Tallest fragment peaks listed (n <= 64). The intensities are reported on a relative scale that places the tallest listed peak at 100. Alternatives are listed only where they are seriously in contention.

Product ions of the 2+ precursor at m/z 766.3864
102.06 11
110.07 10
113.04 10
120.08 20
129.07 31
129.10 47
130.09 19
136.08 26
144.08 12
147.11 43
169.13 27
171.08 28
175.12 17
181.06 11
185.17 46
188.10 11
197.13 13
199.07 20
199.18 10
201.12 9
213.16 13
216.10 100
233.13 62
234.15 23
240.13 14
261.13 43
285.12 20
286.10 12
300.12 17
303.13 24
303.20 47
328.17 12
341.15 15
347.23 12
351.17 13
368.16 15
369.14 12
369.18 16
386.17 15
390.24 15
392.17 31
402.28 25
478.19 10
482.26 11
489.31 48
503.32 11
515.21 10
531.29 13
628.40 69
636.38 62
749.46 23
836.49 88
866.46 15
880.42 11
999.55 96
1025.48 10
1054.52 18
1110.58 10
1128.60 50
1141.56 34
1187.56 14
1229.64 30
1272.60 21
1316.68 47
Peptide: TNSTEYSIFSVGVK [99%]
Mods: none | Elemental formula: C68H106N16O24 | Calculated monoisotopic mass: 1530.7566 Da | Precursor mass error: +1.1 ppm | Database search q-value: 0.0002 | Protein's organism: Trypanosoma brucei | Order not fixed by the main ion series: T1-N2, G12-V13
Matched peaks: 102.06 is imm(E), 120.08 is imm(F), 129.10 is y1-H2O, 130.09 is y1-NH3, 136.08 is imm(Y), 147.11 is y1, 188.10 is a2, 199.07 is b2-NH3, 201.12 is SI internal, 216.10 is b2, 285.12 is b3-H2O, 286.10 is b3-NH3, 303.13 is b3, 303.20 is y3, 386.17 is b4-H2O, 402.28 is y4, 489.31 is y5, 515.21 is b5-H2O, 636.38 is y6, 749.46 is y7, 836.49 is y8, 999.55 is y9, 1128.60 is y10, 1229.64 is y11, 1316.68 is y12

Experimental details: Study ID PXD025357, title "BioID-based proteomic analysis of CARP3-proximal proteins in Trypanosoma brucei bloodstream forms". Source species: Trypanosoma brucei. Proteins were cut into peptides with trypsin. Run on Q Exactive. Note that fragments of known charge are reported as if singly charged.